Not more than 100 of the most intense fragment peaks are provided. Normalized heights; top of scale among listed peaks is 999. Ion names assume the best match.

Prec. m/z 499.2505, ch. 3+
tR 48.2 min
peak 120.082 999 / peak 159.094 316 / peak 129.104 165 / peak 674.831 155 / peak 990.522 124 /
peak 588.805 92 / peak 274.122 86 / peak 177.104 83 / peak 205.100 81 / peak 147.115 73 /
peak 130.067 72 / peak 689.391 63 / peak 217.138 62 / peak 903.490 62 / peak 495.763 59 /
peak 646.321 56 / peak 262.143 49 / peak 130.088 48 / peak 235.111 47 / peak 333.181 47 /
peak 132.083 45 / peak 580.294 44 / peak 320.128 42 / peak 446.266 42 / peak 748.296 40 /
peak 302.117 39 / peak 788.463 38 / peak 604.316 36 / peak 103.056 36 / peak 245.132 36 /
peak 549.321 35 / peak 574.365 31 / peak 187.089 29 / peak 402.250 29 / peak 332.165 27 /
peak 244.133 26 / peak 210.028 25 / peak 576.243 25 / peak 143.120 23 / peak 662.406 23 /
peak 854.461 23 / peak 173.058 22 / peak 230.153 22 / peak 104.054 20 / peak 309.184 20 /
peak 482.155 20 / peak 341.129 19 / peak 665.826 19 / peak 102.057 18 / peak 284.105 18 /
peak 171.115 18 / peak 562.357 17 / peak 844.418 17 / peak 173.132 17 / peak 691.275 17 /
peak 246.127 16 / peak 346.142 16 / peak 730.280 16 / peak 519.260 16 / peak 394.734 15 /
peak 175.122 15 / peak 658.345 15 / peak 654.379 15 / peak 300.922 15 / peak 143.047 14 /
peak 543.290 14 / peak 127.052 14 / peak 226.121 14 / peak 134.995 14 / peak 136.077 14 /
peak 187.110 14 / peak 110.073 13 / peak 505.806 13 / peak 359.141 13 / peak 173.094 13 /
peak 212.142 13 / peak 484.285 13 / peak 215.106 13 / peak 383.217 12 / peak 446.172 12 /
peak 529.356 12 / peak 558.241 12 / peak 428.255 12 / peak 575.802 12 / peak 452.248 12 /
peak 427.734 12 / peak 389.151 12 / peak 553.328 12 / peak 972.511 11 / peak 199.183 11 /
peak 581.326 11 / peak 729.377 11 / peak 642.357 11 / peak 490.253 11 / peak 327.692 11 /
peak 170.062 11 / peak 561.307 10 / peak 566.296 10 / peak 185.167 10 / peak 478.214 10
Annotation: 120.08 is immonium F | 129.10 is y1-H2O+ | 130.09 is y1-NH3+ | 147.12 is y1+ | 159.09 is immonium W | 173.06 is internal-GD | 177.10 is a2+ | 187.09 is b2-H2O+ | 187.11 is internal-DV-CO | 205.10 is b2+ | 215.11 is internal-DV | 244.13 is y2-H2O+ | 246.13 is internal-WS-CO | 262.14 is y2+ | 274.12 is internal-WS | 302.12 is b3-H2O+ | 320.13 is b3+ | 333.18 is y3+ | 359.14 is internal-GDW | 389.15 is internal-DWS | 394.73 is y7++ | 428.26 is y4-H2O+ | 446.17 is internal-GDWS | 446.27 is y4+ | 452.25 is y8++ | 495.76 is y9++ | 574.37 is y5+ | 580.29 is y10-NH3++ | 588.81 is y10++ | 646.32 is y11++ | 665.83 is y12-H2O++ | 674.83 is y12++ | 689.39 is y6+ | 788.46 is y7+ | 903.49 is y8+ | 972.51 is y9-H2O+ | 990.52 is y9+
Possible peptides:
* FGDWSDVDKLADK (90%)
PTMs: none | Molecular formula: C67H98N16O23 | Monoisotopic mass: 1494.6991 Da | Backbone bonds with an ion: 12 of 12 | Precursor neutral mass: 1494.730 Da

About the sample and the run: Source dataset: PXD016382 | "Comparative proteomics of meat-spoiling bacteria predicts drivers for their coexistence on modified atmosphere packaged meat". Conditions of this sample: material: bacterial cells; medium: meat simulation medium; time: exponential growth phase. The digesting enzyme was trypsin. For these measurements the instrument was Q Exactive HF-X and fragmentation was done by HCD.